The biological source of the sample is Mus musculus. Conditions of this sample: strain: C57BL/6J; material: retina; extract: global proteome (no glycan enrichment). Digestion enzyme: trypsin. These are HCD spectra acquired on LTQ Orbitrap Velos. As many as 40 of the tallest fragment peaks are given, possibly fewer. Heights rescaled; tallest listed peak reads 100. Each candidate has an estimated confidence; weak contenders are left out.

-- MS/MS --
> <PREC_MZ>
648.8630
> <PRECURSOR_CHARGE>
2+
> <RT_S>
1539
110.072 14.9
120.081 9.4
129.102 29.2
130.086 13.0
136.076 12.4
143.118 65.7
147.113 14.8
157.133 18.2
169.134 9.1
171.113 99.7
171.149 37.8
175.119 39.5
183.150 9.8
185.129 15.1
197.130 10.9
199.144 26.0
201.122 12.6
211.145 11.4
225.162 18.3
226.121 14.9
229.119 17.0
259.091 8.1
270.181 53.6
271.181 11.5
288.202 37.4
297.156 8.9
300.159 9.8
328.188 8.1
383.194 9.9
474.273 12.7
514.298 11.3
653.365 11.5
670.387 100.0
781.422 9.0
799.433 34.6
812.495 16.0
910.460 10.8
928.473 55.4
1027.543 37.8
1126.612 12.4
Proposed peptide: AVVVEEPVGELR
Reliability: very strong, 99%
Mods: none; Elemental formula: C57H97N15O19; Protein's organism: Mus musculus; Neutral mass: 1295.711 Da; Residues whose order the peaks leave open: A1-V2, P7-V8, G9-E10
Ion assignments: 175.119 is y1, 288.202 is y2, 474.273 is y4, 670.387 is y6, 799.433 is y7, 928.473 is y8, 1027.543 is y9, 1126.612 is y10, 171.113 is b2, 270.181 is b3, 271.181 is y2-NH3, 653.365 is y6-NH3, 781.422 is y7-H2O, 910.460 is y8-H2O, 143.118 is a2, 169.134 is internal PV-CO, 171.149 is internal VV-CO, 197.130 is internal PV, 199.144 is internal VV, 201.122 is internal VE-CO, 229.119 is internal VE, 259.091 is internal EE, 328.188 is internal VVE, 383.194 is internal EPVG